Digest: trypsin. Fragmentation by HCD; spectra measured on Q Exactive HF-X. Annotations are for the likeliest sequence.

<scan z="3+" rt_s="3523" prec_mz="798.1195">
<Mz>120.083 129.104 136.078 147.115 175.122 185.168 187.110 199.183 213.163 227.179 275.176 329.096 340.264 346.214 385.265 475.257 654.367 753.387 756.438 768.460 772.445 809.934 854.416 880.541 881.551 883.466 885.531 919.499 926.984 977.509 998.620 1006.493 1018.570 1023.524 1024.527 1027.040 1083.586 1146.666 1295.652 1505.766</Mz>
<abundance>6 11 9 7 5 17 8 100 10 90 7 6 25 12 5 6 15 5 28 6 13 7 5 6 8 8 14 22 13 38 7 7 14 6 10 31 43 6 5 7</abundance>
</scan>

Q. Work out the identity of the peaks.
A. a(2) 199.183; b(2) 227.179; y(20)++ 1083.586; y(18)++ 977.509; y(19)++ 1027.040; y(8) 756.438; b(3) 340.264; y(9) 919.499; internal-IV-CO 185.168; y(10) 1018.570; y(17)++ 926.984; y(4) 346.214; y(1)-H2O 129.104; internal-IV 213.163; imm. Y 136.078; y(16)++ 883.466; y(14) 1505.766; y(15)++ 809.934; y(3) 275.176; y(1) 147.115; y(11) 1146.666; imm. F 120.083; y(5) 475.257; y(14)++ 753.387

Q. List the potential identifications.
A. IIIVTSFIDDEKVYPALEAGAK
Match probability: 0.99

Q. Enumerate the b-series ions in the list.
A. b2 and b3.